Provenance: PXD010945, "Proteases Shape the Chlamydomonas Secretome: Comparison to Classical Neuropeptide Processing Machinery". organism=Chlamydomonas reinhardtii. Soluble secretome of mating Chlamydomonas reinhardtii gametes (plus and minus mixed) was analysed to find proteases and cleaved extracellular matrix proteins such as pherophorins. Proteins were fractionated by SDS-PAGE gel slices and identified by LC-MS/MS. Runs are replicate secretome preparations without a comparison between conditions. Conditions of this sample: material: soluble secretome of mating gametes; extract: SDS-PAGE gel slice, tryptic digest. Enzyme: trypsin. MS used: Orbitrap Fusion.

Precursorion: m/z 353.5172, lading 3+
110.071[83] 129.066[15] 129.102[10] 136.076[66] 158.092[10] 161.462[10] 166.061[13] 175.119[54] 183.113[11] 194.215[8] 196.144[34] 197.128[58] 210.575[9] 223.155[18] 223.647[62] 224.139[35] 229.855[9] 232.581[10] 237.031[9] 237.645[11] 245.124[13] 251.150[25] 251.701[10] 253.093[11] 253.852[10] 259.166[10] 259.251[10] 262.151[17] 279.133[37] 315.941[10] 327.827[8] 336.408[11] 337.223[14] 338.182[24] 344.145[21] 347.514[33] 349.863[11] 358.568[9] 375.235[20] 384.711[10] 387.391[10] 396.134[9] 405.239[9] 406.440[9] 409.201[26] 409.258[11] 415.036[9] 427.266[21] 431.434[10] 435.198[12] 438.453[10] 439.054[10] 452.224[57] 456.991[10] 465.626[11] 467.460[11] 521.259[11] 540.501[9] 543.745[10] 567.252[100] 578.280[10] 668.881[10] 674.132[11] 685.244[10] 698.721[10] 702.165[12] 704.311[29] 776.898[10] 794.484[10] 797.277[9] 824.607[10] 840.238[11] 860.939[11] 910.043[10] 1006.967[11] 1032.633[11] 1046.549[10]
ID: QILHDNYR
Match confidence: 99%
Formula: C46H71N15O14 | Monoisotopic mass: 1057.5305 Da | Mass error: -0.7 ppm | Share of listed intensity explained: 45% | Bond coverage: 6 of 7 | From protein: Uncharacterized protein (CHLRE_09g396438v5, A0A2K3DEL6) | Protein positions: 1840-1847 | Protein's organism: Chlamydomonas reinhardtii | Observed mass: 1057.530 Da
Identified fragments: 110.071 immonium H, 136.076 immonium Y, 158.092 y1-NH3, 175.119 y1, 223.155 internal LH-CO, 224.139 b2-H2O, 237.645 b4-H2O²⁺, 251.150 internal LH, 253.093 internal HD, 337.223 b3-H2O, 338.182 y2, 344.145 y5-NH3²⁺, 347.514 precursor-H2O³⁺, 409.201 y6²⁺, 435.198 y3-NH3, 452.224 y3, 567.252 y4, 704.311 y5